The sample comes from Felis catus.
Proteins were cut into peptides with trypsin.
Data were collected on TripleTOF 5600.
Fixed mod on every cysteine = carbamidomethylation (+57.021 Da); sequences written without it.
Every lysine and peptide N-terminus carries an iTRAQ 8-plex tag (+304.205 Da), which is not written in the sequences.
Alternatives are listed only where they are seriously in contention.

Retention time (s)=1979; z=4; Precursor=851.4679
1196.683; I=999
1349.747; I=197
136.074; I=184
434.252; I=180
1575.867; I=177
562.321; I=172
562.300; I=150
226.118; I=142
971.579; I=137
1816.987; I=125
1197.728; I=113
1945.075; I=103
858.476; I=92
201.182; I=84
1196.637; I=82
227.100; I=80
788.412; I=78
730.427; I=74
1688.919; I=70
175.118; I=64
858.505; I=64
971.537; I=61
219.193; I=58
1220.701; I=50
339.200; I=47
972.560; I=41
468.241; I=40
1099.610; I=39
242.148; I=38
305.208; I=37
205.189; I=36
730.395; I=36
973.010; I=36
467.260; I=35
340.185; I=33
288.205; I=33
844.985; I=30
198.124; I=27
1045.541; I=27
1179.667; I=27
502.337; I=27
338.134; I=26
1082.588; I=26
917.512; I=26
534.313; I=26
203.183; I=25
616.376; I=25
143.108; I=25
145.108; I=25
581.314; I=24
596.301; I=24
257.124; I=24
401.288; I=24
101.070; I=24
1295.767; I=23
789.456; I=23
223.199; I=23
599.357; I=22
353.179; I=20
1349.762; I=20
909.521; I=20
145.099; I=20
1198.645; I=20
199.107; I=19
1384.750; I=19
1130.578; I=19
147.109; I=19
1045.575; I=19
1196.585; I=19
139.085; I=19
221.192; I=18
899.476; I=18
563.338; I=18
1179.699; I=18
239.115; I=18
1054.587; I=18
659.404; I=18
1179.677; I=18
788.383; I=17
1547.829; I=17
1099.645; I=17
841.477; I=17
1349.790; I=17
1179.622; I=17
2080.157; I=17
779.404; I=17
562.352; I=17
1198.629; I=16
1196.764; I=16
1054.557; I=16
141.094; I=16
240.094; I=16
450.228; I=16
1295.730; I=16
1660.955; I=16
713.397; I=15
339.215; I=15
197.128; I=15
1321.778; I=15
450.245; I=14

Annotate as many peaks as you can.
101.070 immonium Q | 136.074 immonium Y | 175.118 y1 | 197.128 int. VP | 198.124 int. QP-CO | 199.107 int. PE-CO | 226.118 int. QP | 227.100 int. PE | 242.148 int. LQ | 257.124 int. QQ | 288.205 y2 | 339.200 int. PQL | 340.185 int. PEL | 401.288 y3 | 434.252 b1 | 467.260 int. PQLQ | 468.241 int. PELQ | 502.337 y4 | 534.313 a2 | 562.321 b2 | 562.352 int. EK | 596.301 int. PELQQ | 599.357 y5-NH3 | 616.376 y5 | 659.404 int. PEK | 713.397 y6-NH3 | 730.427 y6 | 788.412 b4 | 844.985 b9 2+ | 858.476 y7 | 971.579 y8 | 973.010 b11 2+ | 1045.541 b12-H2O 2+ | 1054.557 b12 2+ | 1082.588 y9-NH3 | 1099.610 y9 | 1179.667 y10-NH3 | 1196.683 y10 | 1220.701 b5 | 1295.730 y11 | 1349.747 b6 | 1575.867 b8 | 1688.919 b9 | 1816.987 b10 | 1945.075 b11

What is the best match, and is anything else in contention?
EQPEKEPELQQYVPQLQNNTILR (0.99)

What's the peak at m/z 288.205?
Peak m/z 288.205 -> y2: the last 2 residues (LR), charge 1+.